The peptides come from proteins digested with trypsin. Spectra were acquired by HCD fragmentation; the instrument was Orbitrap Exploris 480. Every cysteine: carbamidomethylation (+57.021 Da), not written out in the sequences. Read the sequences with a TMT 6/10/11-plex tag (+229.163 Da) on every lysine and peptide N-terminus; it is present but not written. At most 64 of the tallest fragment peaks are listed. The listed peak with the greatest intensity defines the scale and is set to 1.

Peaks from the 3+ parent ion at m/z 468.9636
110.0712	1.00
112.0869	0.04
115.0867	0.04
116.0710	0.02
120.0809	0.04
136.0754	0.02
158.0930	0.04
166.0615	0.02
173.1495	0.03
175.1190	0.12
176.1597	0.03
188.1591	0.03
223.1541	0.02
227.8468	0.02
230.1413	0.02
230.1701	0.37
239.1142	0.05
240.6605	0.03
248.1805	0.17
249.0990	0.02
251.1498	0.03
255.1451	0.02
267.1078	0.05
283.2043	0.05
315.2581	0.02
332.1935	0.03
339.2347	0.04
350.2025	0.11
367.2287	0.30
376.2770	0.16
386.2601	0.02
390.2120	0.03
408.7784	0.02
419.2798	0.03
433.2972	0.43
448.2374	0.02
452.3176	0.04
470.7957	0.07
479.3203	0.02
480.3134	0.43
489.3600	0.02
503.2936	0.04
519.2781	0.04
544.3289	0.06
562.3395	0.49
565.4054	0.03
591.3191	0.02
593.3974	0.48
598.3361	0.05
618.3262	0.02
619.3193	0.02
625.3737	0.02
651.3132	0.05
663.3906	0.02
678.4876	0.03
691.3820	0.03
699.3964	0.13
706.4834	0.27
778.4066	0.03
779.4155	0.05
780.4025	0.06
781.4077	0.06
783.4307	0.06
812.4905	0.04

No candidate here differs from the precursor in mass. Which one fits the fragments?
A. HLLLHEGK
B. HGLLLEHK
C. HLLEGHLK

It's A: HLLLHEGK.

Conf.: almost certain, 99%
Marked peaks: {"Imm-H": 110.07, "internal-LH-CO": 223.15, "cleaved tag": 230.17, "internal-HE-CO": 239.11, "b2++": 240.66, "internal-HE-H2O": 249.10, "internal-LH": 251.15, "internal-HE": 267.11, "a1": 339.23, "y4++": 350.20, "b1": 367.23, "y1": 376.28, "y2": 433.30, "a2": 452.32, "b2": 480.31, "y3-H2O": 544.33, "y3": 562.34, "a3": 565.41, "b3": 593.40, "a4": 678.49, "y4": 699.40, "b4": 706.48, "y5": 812.49}